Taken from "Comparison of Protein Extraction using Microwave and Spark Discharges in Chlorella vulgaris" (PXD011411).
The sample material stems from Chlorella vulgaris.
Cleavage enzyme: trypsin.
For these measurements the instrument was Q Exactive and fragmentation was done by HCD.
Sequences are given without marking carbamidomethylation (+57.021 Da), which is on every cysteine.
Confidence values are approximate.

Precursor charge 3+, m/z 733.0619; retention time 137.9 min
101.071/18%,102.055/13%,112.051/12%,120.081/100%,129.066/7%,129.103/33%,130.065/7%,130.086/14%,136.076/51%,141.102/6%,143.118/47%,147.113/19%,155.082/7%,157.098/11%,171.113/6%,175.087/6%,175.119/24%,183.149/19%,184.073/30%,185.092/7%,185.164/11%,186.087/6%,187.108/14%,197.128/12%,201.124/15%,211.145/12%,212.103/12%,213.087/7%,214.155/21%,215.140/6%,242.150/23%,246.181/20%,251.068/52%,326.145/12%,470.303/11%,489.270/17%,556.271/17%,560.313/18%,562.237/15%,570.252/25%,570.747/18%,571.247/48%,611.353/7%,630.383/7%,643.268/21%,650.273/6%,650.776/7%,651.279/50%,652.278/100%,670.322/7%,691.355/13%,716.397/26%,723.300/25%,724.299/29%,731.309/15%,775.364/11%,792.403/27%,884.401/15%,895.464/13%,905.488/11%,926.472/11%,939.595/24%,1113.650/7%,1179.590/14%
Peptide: VGAGQVVPGLDEGLLTMATGGVR
Conf.: 90%
PTMs: none; Elemental formula: C94H161N27O31S; Calculated mass: 2196.1573 Da; Error: +3.0 ppm; Matched intensity: 17%; Backbone bonds with an ion: 9 of 22; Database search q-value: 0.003; Taxon: Chlorella vulgaris; Measured neutral mass: 2196.164 Da; Order not shown by the fragments: V1-G2, A3-V7, P8-G13, T19-V22
Marked peaks: 175.119 = y1, 489.270 = y5, 560.313 = y6, 691.355 = y7, 792.403 = y8, 905.488 = y9, 157.098 = b2, 611.353 = b7, 1179.590 = b13, 775.364 = y8-17, 129.103 = a2, 101.071 = Q immonium, 102.055 = E immonium